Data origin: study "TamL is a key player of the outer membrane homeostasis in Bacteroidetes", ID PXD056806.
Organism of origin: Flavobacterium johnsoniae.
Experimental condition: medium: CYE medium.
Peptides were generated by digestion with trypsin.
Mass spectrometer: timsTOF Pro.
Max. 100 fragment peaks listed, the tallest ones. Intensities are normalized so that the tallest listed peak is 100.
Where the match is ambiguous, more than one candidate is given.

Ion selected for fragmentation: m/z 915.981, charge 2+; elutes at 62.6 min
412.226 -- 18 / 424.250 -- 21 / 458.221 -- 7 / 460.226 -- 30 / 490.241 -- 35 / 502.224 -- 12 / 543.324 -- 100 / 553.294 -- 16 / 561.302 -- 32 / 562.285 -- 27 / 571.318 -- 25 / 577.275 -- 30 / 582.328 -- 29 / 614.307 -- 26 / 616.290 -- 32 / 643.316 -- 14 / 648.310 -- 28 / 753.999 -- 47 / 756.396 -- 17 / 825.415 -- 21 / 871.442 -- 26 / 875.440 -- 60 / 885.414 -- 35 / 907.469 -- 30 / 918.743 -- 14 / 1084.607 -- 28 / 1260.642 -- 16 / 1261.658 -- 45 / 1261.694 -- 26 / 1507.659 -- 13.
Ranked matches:
#1 LTENIGGASINLSAEDVK: strong
Explained intensity: 30%; Backbone bonds with an ion: 6 of 17; Source protein: Predicted oxidoreductase (SAMN05444388_103150, A0A1M5KNL2); Position in protein: 283-300; Organism: Flavobacterium johnsoniae; Observed mass: 1829.947 Da; Order taken from the database: L1-N4, G6-A8, S9-I10, N11-L12, S13-A14, E15-K18
Identified fragments:
490.241,y4
648.310,y6
875.440,y8
1260.642,y13
458.221,b4
571.318,b5
756.396,b8
553.294,b5-H2O
825.415,b9-H2O
907.469,parent-NH3^2